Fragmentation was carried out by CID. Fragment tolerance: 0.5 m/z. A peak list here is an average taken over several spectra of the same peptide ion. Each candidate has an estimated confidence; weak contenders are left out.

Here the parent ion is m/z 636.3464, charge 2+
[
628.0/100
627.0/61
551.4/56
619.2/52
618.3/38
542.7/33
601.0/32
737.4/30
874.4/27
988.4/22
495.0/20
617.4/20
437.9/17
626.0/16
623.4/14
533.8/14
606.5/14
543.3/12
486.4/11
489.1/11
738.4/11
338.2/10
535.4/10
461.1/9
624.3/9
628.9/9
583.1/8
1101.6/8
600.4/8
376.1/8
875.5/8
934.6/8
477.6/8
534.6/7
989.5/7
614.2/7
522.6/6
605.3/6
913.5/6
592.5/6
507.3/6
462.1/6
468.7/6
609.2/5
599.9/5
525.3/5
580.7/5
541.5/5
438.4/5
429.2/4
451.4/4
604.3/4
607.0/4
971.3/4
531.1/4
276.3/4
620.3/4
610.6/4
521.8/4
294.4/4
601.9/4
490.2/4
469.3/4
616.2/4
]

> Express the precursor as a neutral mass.
Neutral mass = 2 × (m/z − 1.00728) = 1270.678 Da.

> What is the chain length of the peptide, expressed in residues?
The peptide has 11 residues.

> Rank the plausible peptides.
AVLNHNTAIYR (confidence 0.99)

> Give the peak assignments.
  627.0 p-H2O++
  551.4 y_9++
  601.0 y_10++
  737.4 y_6
  874.4 y_7
  988.4 y_8
  495.0 y_8++
  437.9 y_7++
  623.4 y_5
  738.4 y_6 isotope
  338.2 y_2
  535.4 b_5
  1101.6 y_9
  875.5 y_7 isotope
  934.6 b_9
  989.5 y_8 isotope
  605.3 y_5-H2O
  507.3 a_5
  451.4 y_3